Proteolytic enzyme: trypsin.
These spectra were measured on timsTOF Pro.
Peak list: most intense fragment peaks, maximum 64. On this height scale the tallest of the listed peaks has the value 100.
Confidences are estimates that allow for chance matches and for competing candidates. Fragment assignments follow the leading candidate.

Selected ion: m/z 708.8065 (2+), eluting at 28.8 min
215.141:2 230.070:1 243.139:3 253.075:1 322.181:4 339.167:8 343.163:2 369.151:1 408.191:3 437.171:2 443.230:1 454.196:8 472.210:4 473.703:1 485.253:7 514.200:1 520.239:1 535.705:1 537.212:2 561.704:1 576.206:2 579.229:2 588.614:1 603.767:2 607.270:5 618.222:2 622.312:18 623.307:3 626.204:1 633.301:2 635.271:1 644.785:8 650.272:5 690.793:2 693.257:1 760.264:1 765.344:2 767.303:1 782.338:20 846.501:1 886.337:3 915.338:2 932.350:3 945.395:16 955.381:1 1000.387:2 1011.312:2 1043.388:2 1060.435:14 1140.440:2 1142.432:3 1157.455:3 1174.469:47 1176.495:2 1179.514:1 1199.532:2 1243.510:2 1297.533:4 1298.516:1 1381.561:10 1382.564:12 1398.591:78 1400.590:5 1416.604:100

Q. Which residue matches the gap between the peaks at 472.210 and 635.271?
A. A gap of 163.061 fits tyrosine (Y), residue mass 163.063.

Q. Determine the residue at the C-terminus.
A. It is arginine (R).

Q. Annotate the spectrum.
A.
ion	m/z
y(2)	322.181
y(3)	485.253
y(4)	622.312
y(5)	782.338
y(6)	945.395
y(7)	1060.435
y(8)	1174.469
b(4)	472.210
b(5)	635.271
b(7)	932.350
y(7)-NH3	1043.388
y(8)-NH3	1157.455
y(8)-NH3 2+	579.229
b(3)-H2O	339.167
b(4)-H2O	454.196
b(7)-NH3	915.338
a(2)	215.141
a(5)	607.270
parent	1416.604
internal-LND	343.163

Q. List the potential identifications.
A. ELNDYC(cam)HYFR
Probability: 99%

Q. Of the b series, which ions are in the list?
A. b4, b5 and b7.